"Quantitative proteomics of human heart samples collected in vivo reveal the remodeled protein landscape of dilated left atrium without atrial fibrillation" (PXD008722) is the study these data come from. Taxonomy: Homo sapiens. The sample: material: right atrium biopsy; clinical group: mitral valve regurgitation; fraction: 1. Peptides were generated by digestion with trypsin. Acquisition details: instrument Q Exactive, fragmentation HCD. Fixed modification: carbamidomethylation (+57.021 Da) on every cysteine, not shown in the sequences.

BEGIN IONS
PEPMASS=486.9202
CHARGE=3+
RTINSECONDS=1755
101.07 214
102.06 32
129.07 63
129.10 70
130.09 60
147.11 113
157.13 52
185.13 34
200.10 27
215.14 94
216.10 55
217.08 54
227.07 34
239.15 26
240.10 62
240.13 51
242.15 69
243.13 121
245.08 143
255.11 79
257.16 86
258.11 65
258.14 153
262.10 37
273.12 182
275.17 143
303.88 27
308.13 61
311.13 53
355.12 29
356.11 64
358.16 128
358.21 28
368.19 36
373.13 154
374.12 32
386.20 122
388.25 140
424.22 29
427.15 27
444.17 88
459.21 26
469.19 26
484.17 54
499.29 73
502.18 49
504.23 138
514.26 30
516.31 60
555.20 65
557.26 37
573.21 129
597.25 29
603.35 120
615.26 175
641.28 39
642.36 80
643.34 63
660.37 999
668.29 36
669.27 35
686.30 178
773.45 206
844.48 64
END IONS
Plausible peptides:
- IEDEQALGSQLQK | 0.99
Calculated monoisotopic mass: 1457.7362 Da
Cleavages seen: 10 of 12
Source protein: Myosin-7 (MYH7, P12883)
Location: 1094-1106
Species: Homo sapiens
Observed mass: 1457.739 Da
Order taken from the database: I1-E2, E4-Q5
Fragment matches: 147.11 is y1 | 275.17 is y2 | 388.25 is y3 | 516.31 is y4 | 603.35 is y5 | 660.37 is y6 | 773.45 is y7 | 844.48 is y8 | 243.13 is b2 | 358.16 is b3 | 615.26 is b5 | 686.30 is b6 | 129.10 is y1-H2O | 130.09 is y1-NH3 | 257.16 is y2-H2O | 258.14 is y2-NH3 | 499.29 is y4-NH3 | 642.36 is y6-H2O | 643.34 is y6-NH3 | 469.19 is b4-H2O | 597.25 is b5-H2O | 668.29 is b6-H2O | 669.27 is b6-NH3 | 215.14 is a2 | 157.13 is internal AL-CO | 185.13 is internal AL | 200.10 is internal QA | 216.10 is internal SQ | 217.08 is internal ED-CO | 227.07 is internal ED-H2O | 240.10 is internal EQ-H2O | 242.15 is internal QL | 245.08 is internal ED | 255.11 is internal GSQ-H2O | 258.11 is internal EQ | 273.12 is internal GSQ | 355.12 is internal DEQ-H2O | 356.11 is internal EDE-H2O | 373.13 is internal DEQ | 374.12 is internal EDE | 386.20 is internal LGSQ | 444.17 is internal DEQA | 502.18 is internal EDEQ | 101.07 is immonium Q | 102.06 is immonium E